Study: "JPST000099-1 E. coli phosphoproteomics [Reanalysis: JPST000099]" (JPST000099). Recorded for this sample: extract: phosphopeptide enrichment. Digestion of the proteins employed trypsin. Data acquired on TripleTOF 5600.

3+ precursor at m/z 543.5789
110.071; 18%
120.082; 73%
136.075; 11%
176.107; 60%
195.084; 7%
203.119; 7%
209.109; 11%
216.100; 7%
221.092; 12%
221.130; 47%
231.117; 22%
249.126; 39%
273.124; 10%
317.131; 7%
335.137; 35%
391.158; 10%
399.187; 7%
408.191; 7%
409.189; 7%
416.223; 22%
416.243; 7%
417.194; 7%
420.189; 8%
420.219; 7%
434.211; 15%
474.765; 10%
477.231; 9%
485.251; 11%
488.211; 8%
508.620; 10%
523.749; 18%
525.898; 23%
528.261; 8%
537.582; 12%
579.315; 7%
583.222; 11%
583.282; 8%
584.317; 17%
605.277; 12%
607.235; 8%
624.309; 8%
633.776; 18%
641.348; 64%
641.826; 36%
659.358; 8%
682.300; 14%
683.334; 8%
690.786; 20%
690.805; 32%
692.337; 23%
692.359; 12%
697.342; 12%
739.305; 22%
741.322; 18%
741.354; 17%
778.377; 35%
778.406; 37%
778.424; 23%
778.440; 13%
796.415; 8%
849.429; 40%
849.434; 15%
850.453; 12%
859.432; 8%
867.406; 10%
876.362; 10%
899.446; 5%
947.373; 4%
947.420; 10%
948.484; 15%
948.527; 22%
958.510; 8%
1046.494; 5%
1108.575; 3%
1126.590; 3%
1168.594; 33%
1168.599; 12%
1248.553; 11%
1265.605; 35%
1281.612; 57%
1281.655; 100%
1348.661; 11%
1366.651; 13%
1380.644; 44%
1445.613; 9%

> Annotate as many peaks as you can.
ion	m/z
y(4)	416.22
y(5) +S[+79.9663]	583.22
y(6) +V	682.30
y(7) +G	739.31
y(8) +H	876.36
y(11) 2+ +YVA	605.28
y(12) 2+ +G	633.78
y(13) 2+ +N	690.81
y(14) 2+ +T	741.32
b(2) +FT	249.13
b(4) +NG	420.19
b(9)	947.42
b(10) +V	1046.49
b(10) 2+	523.75
y(5)-H3PO4	485.25
y(6)-H3PO4	584.32
y(7)-H3PO4	641.35
y(8)-H3PO4	778.41
y(9)-H3PO4	849.43
y(10)-H3PO4	948.48
y(12)-H3PO4	1168.59
y(12)-H2O	1248.55
y(13)-H3PO4 2+	641.83
y(14)-H3PO4 2+	692.34
b(2)-H2O	231.12
a(2)	221.13
precursor-H2O 3+	537.58
internal HG	195.08
internal GY	221.09
imm H	110.07
imm F	120.08
imm Y	136.08

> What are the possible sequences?
1) FTNGYVAHGVS[+79.9663]GPSR | 0.95

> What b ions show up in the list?
b2, b4, b9 and b10.

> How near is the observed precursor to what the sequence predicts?
Using the theoretical m/z of 543.5787, one obtains an error of +0.3 ppm.